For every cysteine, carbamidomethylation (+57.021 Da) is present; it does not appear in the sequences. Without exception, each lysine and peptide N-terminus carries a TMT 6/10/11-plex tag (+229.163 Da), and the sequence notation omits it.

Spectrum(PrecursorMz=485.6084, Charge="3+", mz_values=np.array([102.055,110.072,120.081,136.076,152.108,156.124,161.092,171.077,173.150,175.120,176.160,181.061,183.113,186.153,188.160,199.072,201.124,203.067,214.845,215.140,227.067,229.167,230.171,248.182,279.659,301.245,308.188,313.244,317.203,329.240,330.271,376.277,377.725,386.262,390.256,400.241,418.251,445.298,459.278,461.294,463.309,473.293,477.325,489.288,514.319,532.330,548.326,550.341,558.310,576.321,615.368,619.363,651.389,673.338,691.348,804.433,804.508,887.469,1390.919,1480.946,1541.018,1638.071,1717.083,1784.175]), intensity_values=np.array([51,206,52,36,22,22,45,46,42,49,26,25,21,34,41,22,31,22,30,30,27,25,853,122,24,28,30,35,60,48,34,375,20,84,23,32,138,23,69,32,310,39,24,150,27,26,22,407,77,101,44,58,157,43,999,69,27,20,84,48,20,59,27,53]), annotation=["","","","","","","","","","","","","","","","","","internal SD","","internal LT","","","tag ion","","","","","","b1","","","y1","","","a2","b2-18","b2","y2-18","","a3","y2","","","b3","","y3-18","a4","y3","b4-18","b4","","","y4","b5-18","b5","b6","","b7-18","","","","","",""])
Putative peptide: STASDLTSSK, 99%
PTMs: only the fixed ones; Theoretical neutral mass: 1453.8030 Da; Precursor mass error: +0.3 ppm; Share of listed intensity explained: 68%; Organism: Homo sapiens; Precursor neutral mass: 1453.803 Da; Residues whose order the peaks leave open: none

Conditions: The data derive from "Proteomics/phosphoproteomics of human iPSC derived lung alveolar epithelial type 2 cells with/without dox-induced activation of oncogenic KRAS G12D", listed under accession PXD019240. Sample from Homo sapiens. Experimental condition: strain: iPSC line with NKX2-1 GFP and SFTPC tdTomato reporters; material: iPSC-derived alveolar epithelial type 2 cells; genotype: doxycycline-inducible KRAS G12D in AAVS1; extract: whole proteome; tmt mix: doxycycline vs vehicle. The protease used was trypsin. Mass spectrometer: Q Exactive HF-X. Fragments with a clear isotope pattern were recalculated as singly charged ions.